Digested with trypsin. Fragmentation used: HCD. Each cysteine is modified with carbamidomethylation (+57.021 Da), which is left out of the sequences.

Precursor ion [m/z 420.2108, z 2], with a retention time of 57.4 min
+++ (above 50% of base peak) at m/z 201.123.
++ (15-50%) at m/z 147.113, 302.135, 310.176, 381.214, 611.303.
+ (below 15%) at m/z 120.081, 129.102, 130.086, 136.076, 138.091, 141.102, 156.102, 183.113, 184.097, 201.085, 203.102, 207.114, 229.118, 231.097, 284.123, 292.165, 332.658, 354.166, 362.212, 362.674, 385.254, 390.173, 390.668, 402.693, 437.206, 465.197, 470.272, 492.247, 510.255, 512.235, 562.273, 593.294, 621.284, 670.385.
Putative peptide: DLTEAYK (almost certain, 99%)
Calculated mass: 838.4072 Da | Precursor mass error: -0.2 ppm | Share of listed intensity explained: 83% | Stretches of unproven order: D1-L2
Annotation: 129.102 = y1-H2O, 130.086 = y1-NH3, 136.076 = Y immonium, 147.113 = y1, 201.085 = EA internal, 201.123 = a2, 203.102 = TE-CO internal, 229.118 = b2, 231.097 = TE internal, 284.123 = TEA-H2O internal, 292.165 = y2-H2O, 302.135 = TEA internal, 310.176 = y2, 381.214 = y3, 465.197 = TEAY internal, 492.247 = y4-H2O, 510.255 = y4, 512.235 = b5-H2O, 593.294 = y5-H2O, 611.303 = y5